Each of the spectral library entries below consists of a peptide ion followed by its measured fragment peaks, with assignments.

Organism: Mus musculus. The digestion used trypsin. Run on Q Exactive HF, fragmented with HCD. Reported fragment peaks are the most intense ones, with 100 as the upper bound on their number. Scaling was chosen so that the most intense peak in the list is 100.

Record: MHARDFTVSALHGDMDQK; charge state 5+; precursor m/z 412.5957
101.07[12%] (imm. Q)
102.06[14%]
104.05[24%] (imm. M)
110.07[70%] (imm. H)
120.08[100%] (imm. F)
129.10[92%] (y1-H2O+)
130.09[47%] (y1-NH3+)
131.08[10%]
136.08[22%]
141.10[20%]
147.11[85%] (y1+)
159.08[13%]
166.06[13%]
169.10[19%]
171.11[21%]
173.09[10%]
173.13[17%]
177.10[91%]
196.15[12%]
197.13[13%]
199.11[14%]
199.18[16%]
201.12[9%]
205.10[20%]
209.10[13%]
212.10[14%]
216.44[19%]
216.47[59%]
223.16[10%]
226.16[9%]
231.11[16%]
240.14[16%]
244.17[63%]
246.18[10%]
251.15[31%]
257.16[17%] (y2-H2O+)
258.14[63%] (y2-NH3+)
269.11[21%] (b2+)
275.17[17%] (y2+)
286.81[10%]
301.31[17%]
306.14[26%] (b5++)
310.12[11%] (internal HGD)
334.18[11%]
347.19[24%]
354.64[14%]
355.67[11%]
361.71[22%]
364.24[12%]
364.68[10%]
365.68[25%]
374.23[9%]
375.55[10%]
379.67[25%] (b6++)
398.27[39%]
400.26[17%]
403.24[10%]
403.76[12%]
408.19[12%]
415.68[24%] (y7++)
416.20[15%]
421.19[31%] (b7-H2O++)
430.20[44%] (b7++)
431.75[15%]
458.22[17%]
460.76[17%]
461.22[28%]
466.26[13%]
469.27[11%]
469.59[11%]
472.22[10%] (y8++)
475.26[23%]
481.28[25%]
488.30[18%]
493.27[12%]
500.76[12%]
507.28[13%]
512.96[12%]
527.78[9%]
528.28[10%]
544.83[19%]
551.25[28%] (y10++)
556.18[21%]
569.40[10%]
579.35[15%]
580.35[20%]
588.35[10%]
596.87[15%]
635.35[13%]
643.86[16%]
656.44[22%]
693.29[20%] (y6+)
710.35[12%]
722.42[62%]
725.44[11%]
727.47[22%]
758.34[15%] (b6+)
823.48[11%]
827.34[18%]
830.36[12%] (y7+)
Assignment confidence: confident, 99%

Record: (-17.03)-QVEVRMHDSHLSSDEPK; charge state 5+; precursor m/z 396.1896
102.06[61%] (imm. E)
110.07[95%] (imm. H)
111.06[5%]
116.07[6%]
122.59[12%] (y2++)
129.10[50%] (y1-H2O+)
130.05[10%]
130.09[33%] (y1-NH3+)
131.08[4%]
136.04[6%]
136.08[12%]
147.11[52%] (y1+)
157.06[8%]
173.13[7%]
175.07[6%]
179.09[6%]
181.10[5%]
182.13[19%]
183.11[52%] (a2+)
183.15[8%]
197.10[10%]
201.12[13%]
204.10[7%]
209.09[5%]
210.12[8%]
211.11[8%] (b2+)
216.76[16%]
216.79[18%]
223.11[16%]
225.10[7%]
226.15[22%] (y2-H2O+)
244.17[100%] (y2+)
272.09[5%]
278.82[10%]
294.15[5%]
297.67[11%]
301.34[7%]
320.21[18%]
339.17[8%]
341.22[5%]
351.42[7%]
355.20[36%] (y3-H2O+)
368.67[5%]
374.74[11%]
385.85[10%]
386.18[11%]
386.85[6%]
388.74[23%]
391.86[48%]
392.19[56%]
401.19[20%]
418.21[9%]
423.72[10%]
429.89[5%]
432.21[7%] (b7++)
438.88[5%]
461.89[10%]
462.22[17%]
467.77[5%]
467.89[19%]
473.72[7%]
482.72[8%]
484.90[7%]
485.23[10%]
487.72[6%]
488.23[8%] (y4+)
489.23[26%]
490.90[5%]
491.23[9%] (y9-H2O++)
496.72[5%]
496.91[6%]
497.23[6%] (b13+++)
523.75[8%]
524.24[10%] (b9-H2O++)
529.24[11%]
529.58[15%]
531.31[7%]
532.75[17%]
535.25[16%]
535.58[19%] (b14+++)
557.26[6%] (y5-H2O+)
575.27[13%] (y5+)
578.28[4%]
578.76[10%]
587.28[23%]
587.78[42%]
592.28[8%]
592.77[13%] (b10-H2O++)
595.32[13%] (b5+)
601.28[24%]
601.78[38%] (b10++)
641.31[5%]
644.30[5%] (y6-H2O+)
662.29[11%] (y6+)
688.81[5%]
692.83[4%] (b12-H2O++)
726.34[5%]
768.35[6%]
978.44[7%] (b8+)
1065.48[8%] (b9+)
Assignment confidence: confident, 99%

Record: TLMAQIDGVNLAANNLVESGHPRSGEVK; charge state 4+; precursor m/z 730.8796
101.07[30%] (imm. Q)
102.06[6%] (imm. E)
104.05[10%] (imm. M)
110.07[7%] (imm. H)
120.08[10%]
129.10[20%] (y1-H2O+)
130.09[9%] (y1-NH3+)
136.08[18%]
143.12[6%]
147.11[21%] (y1+)
173.13[7%]
175.09[7%] (internal MA-CO)
185.17[6%]
186.09[9%] (internal AN)
187.14[100%] (a2+)
197.13[6%] (b2-H2O+)
200.10[22%] (internal AQ)
200.14[22%] (internal NL-CO)
201.12[7%]
203.08[7%] (internal MA)
215.14[83%] (b2+)
216.32[53%]
228.13[17%] (internal NL)
229.09[6%] (internal NN)
242.15[7%] (internal QI)
246.18[14%] (y2+)
271.14[6%] (internal GVN)
299.17[7%] (internal NLA)
300.13[8%] (internal ANN)
301.16[7%] (internal RSG)
301.32[13%]
331.14[21%] (internal MAQ)
342.18[6%] (internal NNL)
346.18[22%] (b3+)
417.22[9%] (b4+)
484.24[11%]
499.25[9%]
527.27[23%] (y10++)
545.27[13%] (b5+)
578.80[9%]
582.79[7%] (y11-H2O++)
584.30[7%]
591.80[23%] (y11++)
641.33[53%] (y12++)
658.36[10%] (b6+)
659.35[6%]
689.05[8%]
689.38[9%]
697.87[28%] (y13++)
713.37[12%]
723.38[10%]
727.38[6%]
754.89[24%] (y14++)
765.42[6%]
772.43[39%] (y7+)
774.40[6%]
802.90[12%]
803.40[16%] (y15-NH3++)
811.43[9%]
811.72[6%]
811.92[45%] (y15++)
817.40[7%]
829.41[11%]
829.76[8%]
830.41[24%] (b8+)
835.72[8%]
835.96[13%]
836.45[7%]
838.92[18%] (y16-NH3++)
847.43[85%] (y16++)
851.44[12%]
866.92[18%]
874.44[24%] (y17-NH3++)
882.95[89%] (y17++)
911.46[7%] (b9-H2O+)
929.48[13%] (b9+)
930.47[8%]
930.95[27%]
939.50[24%] (y18++)
942.47[8%]
952.87[8%]
964.52[7%]
966.50[14%] (y9+)
980.50[12%]
980.98[6%]
987.49[7%]
988.01[18%] (y19-NH3++)
993.48[6%]
996.52[34%] (y19++)
1043.52[24%] (b10+)
1053.54[20%] (y10+)
1066.53[8%] (b21-NH3++)
1074.56[17%] (y21++)
1123.57[7%] (b22++)
1132.09[18%] (y22++)
1162.50[7%]
1180.60[6%]
1182.58[23%] (y11+)
1188.61[10%] (y23++)
1281.66[12%] (y12+)
Assignment confidence: confident, 99%

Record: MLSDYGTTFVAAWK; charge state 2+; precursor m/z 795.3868
101.07[5%]
102.06[5%]
104.05[16%] (imm. M)
110.07[12%]
120.08[14%] (imm. F)
129.10[17%] (y1-H2O+)
130.09[10%] (y1-NH3+)
136.08[22%] (imm. Y)
147.11[21%] (y1+)
155.08[5%]
156.08[11%]
157.13[26%]
159.08[5%] (internal GT)
159.09[8%] (imm. W)
172.12[19%]
173.09[5%]
183.15[4%]
185.13[16%]
186.12[4%]
187.14[5%]
197.13[4%]
199.18[4%]
201.09[15%]
201.12[10%] (internal LS)
203.07[3%] (internal SD)
211.14[3%]
214.12[4%]
215.14[4%]
217.14[100%] (a2+)
228.13[7%]
229.12[7%]
234.15[6%]
237.13[4%]
245.13[31%] (b2+)
268.17[6%]
270.11[8%]
296.16[3%]
298.14[3%]
298.21[4%]
300.16[4%]
301.31[8%]
301.35[4%]
310.21[4%]
316.15[5%]
321.18[7%]
332.16[14%] (b3+)
333.19[12%] (y2+)
363.17[3%]
366.13[6%] (internal SDY)
404.23[10%] (y3+)
417.18[6%]
428.21[3%]
429.18[4%] (b4-H2O+)
434.26[3%]
447.19[7%] (b4+)
475.27[22%] (y4+)
509.27[5%]
574.34[8%] (y5+)
630.31[4%]
648.33[4%]
688.38[3%]
721.41[7%] (y6+)
735.41[7%]
777.35[3%]
786.89[3%]
806.45[11%]
817.45[3%]
822.45[11%] (y7+)
855.82[8%]
856.16[16%]
856.49[15%]
875.00[3%]
875.48[3%]
878.43[6%]
923.18[5%]
923.51[9%] (y8+)
934.51[10%]
939.02[3%]
939.52[5%]
960.85[4%]
961.19[4%]
961.51[5%]
962.50[5%]
980.52[24%] (y9+)
998.55[5%]
998.88[11%]
999.22[6%]
1046.52[5%]
1063.55[26%]
1097.57[3%]
1103.59[5%]
1143.59[12%] (y10+)
1144.58[7%]
1162.63[7%]
1163.59[7%]
1174.61[4%]
1258.60[8%] (y11+)
1276.67[8%]
1277.66[5%]
1345.64[19%] (y12+)
Assignment confidence: confident, 99%